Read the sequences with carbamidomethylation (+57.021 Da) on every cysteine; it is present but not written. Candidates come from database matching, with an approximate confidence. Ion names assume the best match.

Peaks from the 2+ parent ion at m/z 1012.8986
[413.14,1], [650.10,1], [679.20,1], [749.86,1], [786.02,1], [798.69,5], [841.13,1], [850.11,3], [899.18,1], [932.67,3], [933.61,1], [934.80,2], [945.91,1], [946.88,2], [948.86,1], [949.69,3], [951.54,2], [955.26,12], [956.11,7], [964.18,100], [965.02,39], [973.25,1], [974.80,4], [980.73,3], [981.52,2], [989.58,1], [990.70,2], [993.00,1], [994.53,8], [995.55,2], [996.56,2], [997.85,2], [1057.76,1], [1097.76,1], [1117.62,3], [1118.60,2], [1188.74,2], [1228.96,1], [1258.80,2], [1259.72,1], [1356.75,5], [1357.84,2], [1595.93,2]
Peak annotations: 932.67 [y9] | 964.18 [prec-H3PO4^2] | 933.61 [y9 13C]
Possible identities:
* ADES[Phospho]S[Phospho]DAAGEPQPAPAPVR, probability 50%
* other, probability 50%

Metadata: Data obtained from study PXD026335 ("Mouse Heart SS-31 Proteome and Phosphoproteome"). The biological material was derived from Mus musculus. Conditions of this sample: material: heart; extract: phosphopeptide enrichment (Fe-IMAC); method: LTQ Orbitrap Velos, CID ion trap MS/MS. Protease for the digest: trypsin. Precursor fragmentation: CID. MS2 resolution: low (0.5 m/z tolerance).